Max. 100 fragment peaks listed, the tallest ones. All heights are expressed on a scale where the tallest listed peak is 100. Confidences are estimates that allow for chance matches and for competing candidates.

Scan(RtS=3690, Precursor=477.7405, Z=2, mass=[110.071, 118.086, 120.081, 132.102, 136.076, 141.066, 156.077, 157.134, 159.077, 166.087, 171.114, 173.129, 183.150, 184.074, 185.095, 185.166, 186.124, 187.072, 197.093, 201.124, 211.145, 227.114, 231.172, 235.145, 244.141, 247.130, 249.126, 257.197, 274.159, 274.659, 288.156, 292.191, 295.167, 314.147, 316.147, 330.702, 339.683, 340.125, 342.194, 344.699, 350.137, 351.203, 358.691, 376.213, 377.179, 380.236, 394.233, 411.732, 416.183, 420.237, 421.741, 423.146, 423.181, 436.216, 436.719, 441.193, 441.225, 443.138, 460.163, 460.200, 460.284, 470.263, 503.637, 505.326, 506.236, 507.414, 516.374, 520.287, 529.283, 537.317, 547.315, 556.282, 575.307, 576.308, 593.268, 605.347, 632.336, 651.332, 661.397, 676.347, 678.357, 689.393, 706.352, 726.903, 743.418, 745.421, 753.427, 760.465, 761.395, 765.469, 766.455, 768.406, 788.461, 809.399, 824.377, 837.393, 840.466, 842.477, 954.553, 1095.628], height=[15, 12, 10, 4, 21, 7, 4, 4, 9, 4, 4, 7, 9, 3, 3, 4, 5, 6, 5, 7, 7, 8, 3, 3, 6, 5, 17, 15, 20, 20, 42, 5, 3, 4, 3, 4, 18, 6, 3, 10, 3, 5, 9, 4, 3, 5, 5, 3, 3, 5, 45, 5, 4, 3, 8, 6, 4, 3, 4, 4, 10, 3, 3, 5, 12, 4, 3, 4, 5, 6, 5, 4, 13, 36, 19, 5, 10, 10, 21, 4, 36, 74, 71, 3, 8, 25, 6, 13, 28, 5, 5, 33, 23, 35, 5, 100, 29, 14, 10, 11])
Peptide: GEYRSLMV, 99%
Formula: C41H67N11O13S; Calculated mass: 953.4641 Da; Explained intensity: 32%; From protein: Protein TAMALIN (TAMALIN, Q7Z6J2); Protein positions: 213-220; Observed mass: 953.466 Da; Order taken from the database: G1-E2
Peak identities:
| m/z | ion |
|---|---|
| 118.086 | y1 |
| 136.076 | Y immonium |
| 159.077 | a2 |
| 187.072 | b2 |
| 249.126 | y2 |
| 350.137 | b3 |
| 506.236 | b4 |
| 520.287 | internal-YRSL |
| 593.268 | b5 |
| 605.347 | y5 |
| 678.357 | a6 |
| 706.352 | b6 |
| 768.406 | y6 |
| 809.399 | a7 |
| 837.393 | b7 |

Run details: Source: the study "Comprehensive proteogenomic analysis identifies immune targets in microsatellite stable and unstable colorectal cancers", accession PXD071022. Sampled organism(s): Homo sapiens. Experimental condition: material: primary tumor tissue (large intestine); clinical group: mucinous adenocarcinoma; extract: HLA class I peptides (W6/32 immunoprecipitation). The peptides under study were measured in the absence of a protease digestion step. Acquisition was done on Orbitrap Ascend.